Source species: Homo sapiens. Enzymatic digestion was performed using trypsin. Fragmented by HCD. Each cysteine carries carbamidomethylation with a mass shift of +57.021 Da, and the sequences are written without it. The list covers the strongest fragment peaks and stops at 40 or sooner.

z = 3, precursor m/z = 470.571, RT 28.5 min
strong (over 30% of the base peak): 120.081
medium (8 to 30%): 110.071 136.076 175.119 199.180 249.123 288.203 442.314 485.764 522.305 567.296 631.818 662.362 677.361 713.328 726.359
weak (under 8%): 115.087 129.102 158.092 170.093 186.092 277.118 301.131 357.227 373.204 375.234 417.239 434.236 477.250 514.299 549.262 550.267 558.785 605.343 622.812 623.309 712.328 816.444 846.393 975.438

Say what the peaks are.
y1 +R at 175.119 | y2 +L at 288.203 | y4 +PE at 514.299 | y5 +Y at 677.361 | y7²⁺ +HR at 485.764 | y8²⁺ +Y at 567.296 | y9²⁺ +E at 631.818 | b2 +FE at 277.118 | y1-NH3 at 158.092 | y6-NH3 at 816.444 | y7-NH3²⁺ at 477.250 | y8-NH3²⁺ at 558.785 | y9-H2O²⁺ at 622.812 | y9-NH3²⁺ at 623.309 | a2 at 249.123 | YH internal at 301.131 | imm H at 110.071 | imm F at 120.081 | imm Y at 136.076

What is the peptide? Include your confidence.
FEYHRYPELR
Confidence: 99%

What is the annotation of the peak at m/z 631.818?
Identity of m/z 631.818: y9²⁺ - the last 9 residues (EYHRYPELR), charge 2+.

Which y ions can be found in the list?
y1, y2, y4, y5, y7, y8 and y9.